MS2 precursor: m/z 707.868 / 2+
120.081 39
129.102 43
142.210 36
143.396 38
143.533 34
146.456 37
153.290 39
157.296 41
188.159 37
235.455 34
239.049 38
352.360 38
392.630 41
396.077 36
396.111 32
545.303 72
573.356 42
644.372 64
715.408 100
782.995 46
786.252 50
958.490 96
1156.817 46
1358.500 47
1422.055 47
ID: GATNINEAVLEGAR (highly likely)
Modified residues: none
Calculated monoisotopic mass: 1413.7212 Da
Cleavages seen: 4 of 13
Protein match: Inter-alpha-trypsin inhibitor heavy chain 3b, tandem duplicate 2 (itih3b.2, A0A671YDN4)
Position in protein: 342-355
Protein's organism: Sparus aurata
Observed mass: 1413.721 Da
Fragment assignments:
545.303	y5+
644.372	y6+
715.408	y7+
958.490	y9+

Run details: The analysed material came from Sparus aurata. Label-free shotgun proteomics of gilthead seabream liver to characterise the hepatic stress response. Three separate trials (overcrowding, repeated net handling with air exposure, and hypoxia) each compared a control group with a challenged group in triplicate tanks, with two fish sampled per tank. The digest was prepared with trypsin. What were the spectra measured on? Q Exactive.